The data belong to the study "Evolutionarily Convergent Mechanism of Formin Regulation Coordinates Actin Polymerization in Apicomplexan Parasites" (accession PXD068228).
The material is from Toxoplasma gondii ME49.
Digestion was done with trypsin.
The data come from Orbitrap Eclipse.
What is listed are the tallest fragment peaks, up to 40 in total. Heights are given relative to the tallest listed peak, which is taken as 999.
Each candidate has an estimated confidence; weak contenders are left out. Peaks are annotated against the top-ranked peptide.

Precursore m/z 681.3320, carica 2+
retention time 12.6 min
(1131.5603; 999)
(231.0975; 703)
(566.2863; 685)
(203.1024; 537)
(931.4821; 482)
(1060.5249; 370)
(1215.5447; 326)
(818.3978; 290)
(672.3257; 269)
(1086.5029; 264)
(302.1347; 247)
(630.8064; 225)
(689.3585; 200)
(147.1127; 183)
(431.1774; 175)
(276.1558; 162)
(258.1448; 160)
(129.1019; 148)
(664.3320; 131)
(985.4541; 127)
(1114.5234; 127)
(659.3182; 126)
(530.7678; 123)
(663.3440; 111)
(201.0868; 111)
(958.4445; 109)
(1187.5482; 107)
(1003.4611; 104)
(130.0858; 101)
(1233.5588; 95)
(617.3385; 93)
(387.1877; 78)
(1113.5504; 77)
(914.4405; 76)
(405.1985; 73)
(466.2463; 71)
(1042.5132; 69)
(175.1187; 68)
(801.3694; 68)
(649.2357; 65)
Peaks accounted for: {"147.1127": "y1", "276.1558": "y2", "689.3585": "y5", "818.3978": "y6", "931.4821": "y7", "466.2463": "y7++", "1060.5249": "y8", "530.7678": "y8++", "1131.5603": "y9", "566.2863": "y9++", "630.8064": "y10++", "231.0975": "b2", "302.1347": "b3", "431.1774": "b4", "958.4445": "b8", "1086.5029": "b9", "1215.5447": "b10", "129.1019": "y1-H2O", "130.0858": "y1-NH3", "258.1448": "y2-H2O", "387.1877": "y3-NH3", "801.3694": "y6-NH3", "1042.5132": "y8-H2O", "1113.5504": "y9-H2O", "1114.5234": "y9-NH3", "203.1024": "a2", "1187.5482": "a10", "672.3257": "precursor-H2O++", "201.0868": "EA internal"}
Plausible peptides: {"TEAEIEREQEK": 0.99}
Modifications: none
Molecular formula: C55H92N16O24
Monoisotopic mass: 1360.6470 Da
Matched intensity: 87%
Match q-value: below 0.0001
Protein's organism: Toxoplasma gondii
Neutral mass: 1360.649 Da